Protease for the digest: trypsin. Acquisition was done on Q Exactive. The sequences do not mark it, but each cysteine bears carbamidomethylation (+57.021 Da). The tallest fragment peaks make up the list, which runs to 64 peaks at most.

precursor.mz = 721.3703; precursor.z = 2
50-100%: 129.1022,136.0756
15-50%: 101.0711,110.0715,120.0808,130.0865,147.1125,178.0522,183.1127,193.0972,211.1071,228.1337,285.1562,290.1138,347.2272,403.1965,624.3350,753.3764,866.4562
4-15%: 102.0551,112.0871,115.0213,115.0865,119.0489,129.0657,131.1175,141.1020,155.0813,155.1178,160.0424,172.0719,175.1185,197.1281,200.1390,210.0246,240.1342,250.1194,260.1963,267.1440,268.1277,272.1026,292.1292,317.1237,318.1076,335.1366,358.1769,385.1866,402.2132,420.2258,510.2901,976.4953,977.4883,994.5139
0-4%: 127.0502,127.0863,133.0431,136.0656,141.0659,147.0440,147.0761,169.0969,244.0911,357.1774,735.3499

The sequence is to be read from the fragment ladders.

The uncharged mass of the precursor at m/z 721.3703 (2+) is 1440.726 Da.

We read the y series from the C-terminus, starting from water plus a proton (19.018):
y1 147.1125: +128.0947 = K
y2 260.1963: +113.0838 = L/I
y3 347.2272: +87.0309 = S
y4 510.2901: +163.0629 = Y
y5 624.3350: +114.0449 = N
y6 753.3764: +129.0414 = E
y7 866.4562: +113.0798 = L/I
y8 994.5139: +128.0577 = Q
From the last y ion to the whole peptide (MH+): 447.22 = a gap (residues unknown)

b ladder, starting at 1.007 for a proton, read from the N-terminus:
b2 228.1337: +227.1264 = a gap, perhaps A + R, or L/I + N, or Q + V
b3 285.1562: +57.0225 = G

Across the two ladders, b 285.1562 to the complement of y 994.5139: 163.07 = Y

The steps fix [227.1264]GYQLENYSLK, where a mass stands for residues that they leave open. L = Leu or Ile.

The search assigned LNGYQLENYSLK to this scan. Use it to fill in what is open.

- LN: calculated 227.127, observed 227.1264
The peptide's calculated mass is 1440.725 Da.

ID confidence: secure
Annotation: y1 147.1125, y2 260.1963, y3 347.2272, y4 510.2901, y5 624.3350, y6 753.3764, y7 866.4562, y8 994.5139, b2 228.1337, b3 285.1562, y1-H2O 129.1022, y1-NH3 130.0865, y8-H2O 976.4953, y8-NH3 977.4883, b2-NH3 211.1071, b3-H2O 267.1440, b3-NH3 268.1277, a2 200.1390, internal NG 172.0719, internal EN 244.0911, internal YQ 292.1292, internal NGY 335.1366, internal LEN 357.1774, immonium Q 101.0711, immonium E 102.0551, immonium Y 136.0756